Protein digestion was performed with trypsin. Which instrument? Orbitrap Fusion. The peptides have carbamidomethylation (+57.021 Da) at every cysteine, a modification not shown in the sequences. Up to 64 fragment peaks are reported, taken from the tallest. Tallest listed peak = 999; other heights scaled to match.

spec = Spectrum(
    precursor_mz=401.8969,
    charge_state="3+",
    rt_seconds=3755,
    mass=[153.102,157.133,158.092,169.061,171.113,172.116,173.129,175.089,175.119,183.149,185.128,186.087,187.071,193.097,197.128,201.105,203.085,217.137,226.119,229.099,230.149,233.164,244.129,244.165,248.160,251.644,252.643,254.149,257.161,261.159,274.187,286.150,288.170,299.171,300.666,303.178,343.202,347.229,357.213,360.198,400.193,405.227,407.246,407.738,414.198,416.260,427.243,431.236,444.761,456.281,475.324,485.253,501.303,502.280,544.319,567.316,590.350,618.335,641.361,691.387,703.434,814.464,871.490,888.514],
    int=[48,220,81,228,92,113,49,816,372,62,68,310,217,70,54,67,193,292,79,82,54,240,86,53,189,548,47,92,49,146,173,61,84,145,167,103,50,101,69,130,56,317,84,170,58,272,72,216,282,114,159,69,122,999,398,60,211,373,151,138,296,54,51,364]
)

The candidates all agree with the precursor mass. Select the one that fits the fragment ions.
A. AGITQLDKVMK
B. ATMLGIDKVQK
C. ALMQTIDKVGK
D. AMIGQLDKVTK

(D)

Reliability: secure, 99%
Annotation:
175.09  a2
203.09  b2
230.15  y2-18
248.16  y2
288.17  a3
299.17  internal IGQ
347.23  y3
357.21  internal LDK
407.25  y7-18(2+)
407.74  y7-17(2+)
414.20  internal GQLD
444.76  y8(2+)
456.28  internal LDKV
475.32  y4
501.30  y9(2+)
590.35  y5
703.43  y6
814.46  y7-17
871.49  y8-17
888.51  y8